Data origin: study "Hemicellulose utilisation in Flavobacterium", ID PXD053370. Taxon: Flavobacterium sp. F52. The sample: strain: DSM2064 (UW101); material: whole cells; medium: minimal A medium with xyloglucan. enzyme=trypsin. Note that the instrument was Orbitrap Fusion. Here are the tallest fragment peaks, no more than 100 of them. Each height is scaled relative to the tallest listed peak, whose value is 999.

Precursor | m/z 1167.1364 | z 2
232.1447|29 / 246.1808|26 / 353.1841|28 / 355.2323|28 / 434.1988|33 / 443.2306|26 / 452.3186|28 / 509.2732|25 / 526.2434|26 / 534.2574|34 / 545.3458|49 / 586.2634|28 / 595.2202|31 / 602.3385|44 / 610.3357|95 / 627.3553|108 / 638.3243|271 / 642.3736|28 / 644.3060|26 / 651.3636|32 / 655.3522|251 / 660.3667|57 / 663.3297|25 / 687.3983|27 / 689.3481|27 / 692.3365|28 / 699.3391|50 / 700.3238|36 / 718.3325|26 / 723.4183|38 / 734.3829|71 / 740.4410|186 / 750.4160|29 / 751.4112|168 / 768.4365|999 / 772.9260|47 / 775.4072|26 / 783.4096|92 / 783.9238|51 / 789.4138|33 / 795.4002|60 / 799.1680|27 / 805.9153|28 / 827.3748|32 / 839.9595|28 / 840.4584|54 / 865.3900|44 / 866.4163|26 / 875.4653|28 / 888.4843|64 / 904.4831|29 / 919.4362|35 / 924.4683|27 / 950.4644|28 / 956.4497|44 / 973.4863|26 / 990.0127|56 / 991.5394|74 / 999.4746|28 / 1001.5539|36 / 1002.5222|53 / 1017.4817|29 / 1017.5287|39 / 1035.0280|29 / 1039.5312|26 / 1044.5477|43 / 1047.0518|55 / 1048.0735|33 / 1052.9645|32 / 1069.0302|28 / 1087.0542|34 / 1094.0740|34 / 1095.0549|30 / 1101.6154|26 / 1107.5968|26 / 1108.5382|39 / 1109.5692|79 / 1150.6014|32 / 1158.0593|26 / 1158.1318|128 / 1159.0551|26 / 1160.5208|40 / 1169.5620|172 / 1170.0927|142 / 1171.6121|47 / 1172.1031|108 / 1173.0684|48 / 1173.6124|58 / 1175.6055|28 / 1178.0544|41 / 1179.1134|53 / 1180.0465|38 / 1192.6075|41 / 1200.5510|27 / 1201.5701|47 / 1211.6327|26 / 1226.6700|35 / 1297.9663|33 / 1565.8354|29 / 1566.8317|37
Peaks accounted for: {"246.1808": "y2 +VK", "545.3458": "y4 +WI", "660.3667": "y5 +D", "789.4138": "y6 +E", "888.4843": "y7 +V", "1001.5539": "y8 +I", "1226.6700": "y10 +PQ", "1565.8354": "y13 +PQN", "783.4096": "y13^2+", "839.9595": "y14^2+ +L", "990.0127": "y17^2+ +GGW", "355.2323": "b3 +QLL", "655.3522": "b6 +GGW", "768.4365": "b7 +L", "1107.5968": "b10 +PQN", "642.3736": "y5-18", "638.3243": "b6-17", "750.4160": "b7-18", "751.4112": "b7-17", "627.3553": "a6", "740.4410": "a7", "1158.1318": "p-18^2+", "840.4584": "y14^2+ iso1", "1566.8317": "y13 iso1"}
Candidate peptides:
1. QLLGGWLPQNPQIVEDWIVK, probability 0.99
PTMs: none
Chemical formula: C110H169N27O29
Mass error: +0.1 ppm
Matched intensity: 48%
Backbone bonds with an ion: 10 of 19
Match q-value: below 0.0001
Neutral mass: 2332.258 Da